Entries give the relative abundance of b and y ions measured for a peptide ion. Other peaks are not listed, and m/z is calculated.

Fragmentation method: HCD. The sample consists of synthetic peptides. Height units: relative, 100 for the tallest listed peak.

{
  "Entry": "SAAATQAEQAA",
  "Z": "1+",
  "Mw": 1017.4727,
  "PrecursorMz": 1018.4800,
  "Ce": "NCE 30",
  "peak_list": [[230.11, 81, "b3"], [289.15, 14, "y3"], [301.15, 100, "b4"], [402.20, 36, "b5"], [530.26, 34, "b6"], [601.29, 43, "b7"], [730.34, 25, "b8"], [858.40, 14, "b9"], [929.43, 24, "b10"]]
}

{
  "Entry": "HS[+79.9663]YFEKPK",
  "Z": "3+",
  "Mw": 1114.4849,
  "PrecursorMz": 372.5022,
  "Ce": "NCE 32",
  "peak_list": [[147.11, 30, "y1"], [244.17, 100, "y2"], [305.06, 35, "b2"], [372.26, 16, "y3"], [468.13, 18, "b3"], [501.30, 17, "y4"], [615.20, 8, "b4"], [648.37, 7, "y5"], [744.24, 4, "b5"]]
}

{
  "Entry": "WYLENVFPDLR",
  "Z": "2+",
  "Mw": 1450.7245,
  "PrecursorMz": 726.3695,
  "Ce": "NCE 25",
  "peak_list": [[175.12, 6, "y1"], [288.20, 61, "y2"], [350.15, 82, "b2"], [403.23, 4, "y3"], [463.23, 23, "b3"], [500.28, 72, "y4"], [551.80, 6, "y9²⁺"], [592.28, 12, "b4"], [633.33, 3, "y10²⁺"], [647.35, 100, "y5"], [706.32, 5, "b5"], [746.42, 23, "y6"], [805.39, 15, "b6"], [860.46, 42, "y7"], [952.46, 7, "b7"], [989.51, 45, "y8"], [1102.59, 69, "y9"], [1164.54, 3, "b9"], [1265.65, 10, "y10"]]
}

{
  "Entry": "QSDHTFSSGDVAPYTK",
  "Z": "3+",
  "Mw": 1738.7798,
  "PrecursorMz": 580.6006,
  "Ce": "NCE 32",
  "peak_list": [[147.11, 7, "y1"], [248.16, 32, "y2"], [254.64, 15, "y4²⁺"], [290.16, 3, "y5²⁺"], [411.22, 12, "y3"], [468.18, 7, "b4"], [508.28, 100, "y4"], [531.71, 6, "b10²⁺"], [569.23, 14, "b5"], [579.31, 75, "y5"], [678.38, 24, "y6"], [716.30, 10, "b6"], [793.41, 16, "y7"], [803.33, 9, "b7"], [850.43, 21, "y8"], [937.46, 10, "y9"], [1024.49, 6, "y10"], [1062.41, 34, "b10"]]
}

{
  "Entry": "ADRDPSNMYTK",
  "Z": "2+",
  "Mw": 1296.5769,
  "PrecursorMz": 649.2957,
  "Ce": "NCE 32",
  "peak_list": [[147.11, 88, "y1"], [187.07, 6, "b2"], [248.16, 84, "y2"], [343.17, 11, "b3"], [378.67, 11, "b7²⁺"], [411.22, 29, "y3"], [444.19, 22, "b8²⁺"], [458.20, 71, "b4"], [542.26, 10, "y4"], [556.26, 49, "y9²⁺"], [576.24, 14, "b10²⁺"], [613.78, 8, "y10²⁺"], [642.28, 11, "b6"], [743.34, 5, "y6"], [756.33, 74, "b7"], [840.39, 53, "y7"], [887.37, 100, "b8"], [955.42, 7, "y8"], [1050.43, 69, "b9"], [1151.48, 32, "b10"]]
}

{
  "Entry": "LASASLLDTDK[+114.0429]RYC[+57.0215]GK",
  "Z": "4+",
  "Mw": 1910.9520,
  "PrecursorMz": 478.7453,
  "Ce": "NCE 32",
  "peak_list": [[147.11, 6, "y1"], [185.13, 12, "b2"], [204.13, 10, "y2"], [272.16, 5, "b3"], [343.20, 2, "b4"], [364.16, 7, "y3"], [430.23, 7, "b5"], [457.22, 2, "y10³⁺"], [463.24, 28, "y6²⁺"], [520.75, 7, "y7²⁺"], [527.23, 4, "y4"], [543.31, 3, "b6"], [571.27, 43, "y8²⁺"], [615.32, 2, "b11²⁺"], [628.79, 100, "y9²⁺"], [683.33, 5, "y5"], [685.33, 67, "y10²⁺"], [741.87, 17, "y11²⁺"], [785.39, 38, "y12²⁺"], [820.91, 13, "y13²⁺"], [864.42, 5, "y14²⁺"], [925.47, 8, "y6"], [1040.49, 5, "y7"], [1141.54, 4, "y8"], [1256.57, 5, "y9"]]
}

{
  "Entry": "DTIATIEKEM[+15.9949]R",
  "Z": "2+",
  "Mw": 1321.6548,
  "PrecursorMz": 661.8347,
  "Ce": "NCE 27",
  "peak_list": [[175.12, 11, "y1"], [217.08, 35, "b2"], [322.15, 25, "y2"], [330.17, 50, "b3"], [401.20, 34, "b4"], [411.21, 5, "y6²⁺"], [451.20, 17, "y3"], [461.74, 31, "y7²⁺"], [497.26, 60, "y8²⁺"], [502.25, 20, "b5"], [553.80, 52, "y9²⁺"], [579.29, 37, "y4"], [604.32, 30, "y10²⁺"], [615.33, 4, "b6"], [708.33, 73, "y5"], [744.38, 5, "b7"], [821.42, 57, "y6"], [922.47, 100, "y7"], [993.50, 92, "y8"], [1001.51, 17, "b9"], [1106.59, 13, "y9"], [1148.55, 4, "b10"]]
}